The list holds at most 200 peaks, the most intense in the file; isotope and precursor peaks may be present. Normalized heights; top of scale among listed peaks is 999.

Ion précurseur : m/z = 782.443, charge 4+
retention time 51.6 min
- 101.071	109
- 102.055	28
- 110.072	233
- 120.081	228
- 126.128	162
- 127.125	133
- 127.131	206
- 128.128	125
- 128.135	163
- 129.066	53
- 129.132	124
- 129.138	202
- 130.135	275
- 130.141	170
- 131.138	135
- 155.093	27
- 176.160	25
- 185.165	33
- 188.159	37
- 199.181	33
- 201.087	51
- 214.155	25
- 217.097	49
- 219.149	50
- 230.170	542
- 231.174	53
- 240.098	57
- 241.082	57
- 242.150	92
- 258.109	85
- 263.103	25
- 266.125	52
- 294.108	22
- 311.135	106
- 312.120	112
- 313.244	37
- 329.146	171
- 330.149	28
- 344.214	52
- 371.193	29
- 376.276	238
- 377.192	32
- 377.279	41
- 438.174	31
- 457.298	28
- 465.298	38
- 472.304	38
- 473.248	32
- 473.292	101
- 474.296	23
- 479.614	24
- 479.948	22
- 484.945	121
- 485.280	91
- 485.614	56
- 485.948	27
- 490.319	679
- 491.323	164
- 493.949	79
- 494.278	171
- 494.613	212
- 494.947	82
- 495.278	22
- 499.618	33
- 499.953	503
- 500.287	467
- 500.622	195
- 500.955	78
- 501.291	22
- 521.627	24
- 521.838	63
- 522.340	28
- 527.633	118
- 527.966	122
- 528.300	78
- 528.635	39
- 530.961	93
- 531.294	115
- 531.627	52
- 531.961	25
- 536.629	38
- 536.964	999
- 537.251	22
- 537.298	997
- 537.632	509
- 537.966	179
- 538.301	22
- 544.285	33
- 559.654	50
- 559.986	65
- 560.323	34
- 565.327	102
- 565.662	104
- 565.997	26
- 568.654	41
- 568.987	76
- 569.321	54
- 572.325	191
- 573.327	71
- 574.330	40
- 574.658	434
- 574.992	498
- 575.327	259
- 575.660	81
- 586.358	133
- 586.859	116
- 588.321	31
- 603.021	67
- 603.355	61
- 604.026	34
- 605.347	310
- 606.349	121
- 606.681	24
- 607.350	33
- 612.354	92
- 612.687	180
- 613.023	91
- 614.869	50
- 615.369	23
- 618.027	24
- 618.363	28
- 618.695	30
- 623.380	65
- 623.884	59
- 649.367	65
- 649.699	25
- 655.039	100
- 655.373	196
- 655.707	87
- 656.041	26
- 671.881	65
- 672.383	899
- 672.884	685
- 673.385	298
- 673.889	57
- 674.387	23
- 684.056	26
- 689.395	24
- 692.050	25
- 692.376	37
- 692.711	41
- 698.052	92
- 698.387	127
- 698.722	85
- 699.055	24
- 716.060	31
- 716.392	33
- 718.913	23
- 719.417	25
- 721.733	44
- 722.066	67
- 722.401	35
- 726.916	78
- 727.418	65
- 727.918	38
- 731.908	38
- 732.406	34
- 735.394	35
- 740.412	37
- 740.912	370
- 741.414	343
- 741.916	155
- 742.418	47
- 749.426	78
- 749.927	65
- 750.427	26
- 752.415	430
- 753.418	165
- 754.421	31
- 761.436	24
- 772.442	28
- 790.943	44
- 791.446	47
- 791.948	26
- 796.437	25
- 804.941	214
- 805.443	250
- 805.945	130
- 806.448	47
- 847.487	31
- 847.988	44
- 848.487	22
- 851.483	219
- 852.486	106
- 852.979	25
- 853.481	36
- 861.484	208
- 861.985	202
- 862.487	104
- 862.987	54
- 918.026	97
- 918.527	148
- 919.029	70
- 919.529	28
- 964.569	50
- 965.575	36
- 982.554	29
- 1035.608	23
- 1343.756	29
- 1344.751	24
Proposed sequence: [+229.1629]-NIDK[+229.1629]LEGDHQLIQEALVFDNK[+229.1629]
Estimated probability: 0.99
Mods: a TMT 6/10/11-plex tag on the N-terminus, a TMT 6/10/11-plex tag on K4 and a TMT 6/10/11-plex tag on K21
Elemental formula: C131[13C]12H231N32[15N]3O42
Theoretical neutral mass: 3125.7329 Da
Matched intensity: 77%
Bonds covered: 20 of 20
Organism: Mus musculus
Stretches of unproven order: none
Explained peaks: 101.071 -> imm. Q, 102.055 -> imm. E, 110.072 -> imm. H, 120.081 -> imm. F, 126.128 -> tag reporter, 127.125 -> tag reporter, 127.131 -> tag reporter, 128.128 -> tag reporter, 128.135 -> tag reporter, 129.132 -> tag reporter, 129.138 -> tag reporter, 130.135 -> tag reporter, 130.141 -> tag reporter, 131.138 -> tag reporter, 201.087 -> int EA, 214.155 -> int QL-28, 230.170 -> intact tag, 231.174 -> intact tag iso1, 240.098 -> int QE-18, 242.150 -> int QL, 258.109 -> int QE, 263.103 -> int FD, 266.125 -> int HQ, 311.135 -> int QEA-18, 329.146 -> int QEA, 330.149 -> int QEA iso1, 344.214 -> b1, 371.193 -> int IQE, 376.276 -> y1, 377.279 -> y1 iso1, 438.174 -> int GDHQ, 457.298 -> b2, 465.298 -> b4(2+), 473.292 -> y2-17, 474.296 -> y2-17 iso1, 490.319 -> y2, 491.323 -> y2 iso1, 494.278 -> b9(3+), 494.613 -> b9(3+) iso1, 494.947 -> b9(3+) iso2, 495.278 -> b9(3+) iso3, 521.838 -> b5(2+), 522.340 -> b5(2+) iso1, 536.964 -> b10(3+), 537.298 -> b10(3+) iso1, 537.632 -> b10(3+) iso2, 537.966 -> b10(3+) iso3, 572.325 -> b3, 573.327 -> b3 iso1, 574.330 -> b3 iso2, 574.658 -> b11(3+), 574.992 -> b11(3+) iso1, 575.327 -> b11(3+) iso2, 575.660 -> b11(3+) iso3, 586.358 -> b6(2+), 586.859 -> b6(2+) iso1, 588.321 -> y3-17, 605.347 -> y3, 606.349 -> y3 iso1, 607.350 -> y3 iso2, 612.354 -> b12(3+), 612.687 -> b12(3+) iso1, 613.023 -> b12(3+) iso2, 614.869 -> b7(2+), 615.369 -> b7(2+) iso1, 655.039 -> b13(3+), 655.373 -> b13(3+) iso1, 655.707 -> b13(3+) iso2, 656.041 -> b13(3+) iso3, 672.383 -> b8(2+), 672.884 -> b8(2+) iso1, 673.385 -> b8(2+) iso2, 673.889 -> b8(2+) iso3, 698.052 -> b14(3+), 698.387 -> b14(3+) iso1, 698.722 -> b14(3+) iso2, 699.055 -> b14(3+) iso3, 721.733 -> b15(3+), 722.066 -> b15(3+) iso1, 722.401 -> b15(3+) iso2, 731.908 -> b9-18(2+), 732.406 -> b9-18(2+) iso1, 735.394 -> y4-17, 740.912 -> b9(2+), 741.414 -> b9(2+) iso1, 741.916 -> b9(2+) iso2, 742.418 -> b9(2+) iso3, 752.415 -> y4, 753.418 -> y4 iso1, 754.421 -> y4 iso2, 804.941 -> b10(2+), 805.443 -> b10(2+) iso1, 805.945 -> b10(2+) iso2, 806.448 -> b10(2+) iso3, 851.483 -> y5, 852.486 -> y5 iso1, 861.484 -> b11(2+), 861.985 -> b11(2+) iso1, 862.487 -> b11(2+) iso2, 862.987 -> b11(2+) iso3, 918.026 -> b12(2+), 918.527 -> b12(2+) iso1, 919.029 -> b12(2+) iso2, 919.529 -> b12(2+) iso3, 964.569 -> y6, 965.575 -> y6 iso1, 1035.608 -> y7, 1343.756 -> b8, 1344.751 -> b8 iso1

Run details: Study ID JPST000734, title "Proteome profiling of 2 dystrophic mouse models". Species: Mus musculus. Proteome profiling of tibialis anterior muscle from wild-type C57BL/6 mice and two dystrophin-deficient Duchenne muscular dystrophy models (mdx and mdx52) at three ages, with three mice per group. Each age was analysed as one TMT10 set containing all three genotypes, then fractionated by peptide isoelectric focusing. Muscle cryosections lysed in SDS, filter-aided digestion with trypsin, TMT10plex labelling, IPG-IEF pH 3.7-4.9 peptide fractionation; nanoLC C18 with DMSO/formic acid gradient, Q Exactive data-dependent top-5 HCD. Recorded for this sample: strain: C57BL/6 background; material: tibialis anterior muscle; health: mixed: healthy and Duchenne muscular dystrophy models; time: 80 weeks of age; multiplexed genotypes: wild type, mdx, mdx52 (3 mice each); fraction: IEF fraction 43. Enzymatic digestion was performed using trypsin. MS2 spectra: HCD, acquired on Q Exactive.